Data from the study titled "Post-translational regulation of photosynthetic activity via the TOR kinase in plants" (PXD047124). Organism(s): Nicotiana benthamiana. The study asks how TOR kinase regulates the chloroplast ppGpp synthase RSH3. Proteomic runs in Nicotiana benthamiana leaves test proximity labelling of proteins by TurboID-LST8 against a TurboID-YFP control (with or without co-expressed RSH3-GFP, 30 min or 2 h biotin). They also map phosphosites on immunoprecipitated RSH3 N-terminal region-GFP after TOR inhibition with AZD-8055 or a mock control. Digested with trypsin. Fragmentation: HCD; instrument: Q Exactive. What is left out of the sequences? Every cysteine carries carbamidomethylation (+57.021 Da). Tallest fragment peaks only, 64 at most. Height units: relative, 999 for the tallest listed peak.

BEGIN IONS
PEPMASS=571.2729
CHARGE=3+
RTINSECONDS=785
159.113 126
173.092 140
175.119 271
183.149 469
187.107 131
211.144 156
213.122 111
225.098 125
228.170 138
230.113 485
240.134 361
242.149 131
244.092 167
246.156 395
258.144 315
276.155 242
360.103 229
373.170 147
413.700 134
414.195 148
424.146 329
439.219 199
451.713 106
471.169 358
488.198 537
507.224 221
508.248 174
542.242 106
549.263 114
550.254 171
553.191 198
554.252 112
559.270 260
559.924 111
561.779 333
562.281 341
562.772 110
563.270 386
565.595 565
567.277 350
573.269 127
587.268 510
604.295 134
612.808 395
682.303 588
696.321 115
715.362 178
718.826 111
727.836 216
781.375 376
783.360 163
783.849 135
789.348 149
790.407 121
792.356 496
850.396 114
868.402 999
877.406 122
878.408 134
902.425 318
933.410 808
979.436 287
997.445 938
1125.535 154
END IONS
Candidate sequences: {"KEDDVKESVDQYEK": "99%"}
Modifications: none
Elemental formula: C72H114N18O30
Intensity explained: 63%
Cleavages seen: 12 of 13
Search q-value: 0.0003
Ion assignments: 276.155 = y2, 439.219 = y3, 567.277 = y4, 682.303 = y5, 781.375 = y6, 868.402 = y7, 997.445 = y8, 1125.535 = y9, 563.270 = y9^2+, 612.808 = y10^2+, 727.836 = y12^2+, 792.356 = y13^2+, 258.144 = b2, 373.170 = b3, 488.198 = b4, 587.268 = b5, 715.362 = b6, 573.269 = b10^2+, 718.826 = b12^2+, 549.263 = y4-H2O, 550.254 = y4-NH3, 850.396 = y7-H2O, 979.436 = y8-H2O, 604.295 = y10-NH3^2+, 783.849 = y13-NH3^2+, 240.134 = b2-H2O, 471.169 = b4-NH3, 413.700 = b7-H2O^2+, 414.195 = b7-NH3^2+, 559.270 = a5, 565.595 = precursor-NH3^3+, 159.113 = internal SV-CO, 187.107 = internal SV, 228.170 = internal VK, 244.092 = internal DQ, 360.103 = internal EDD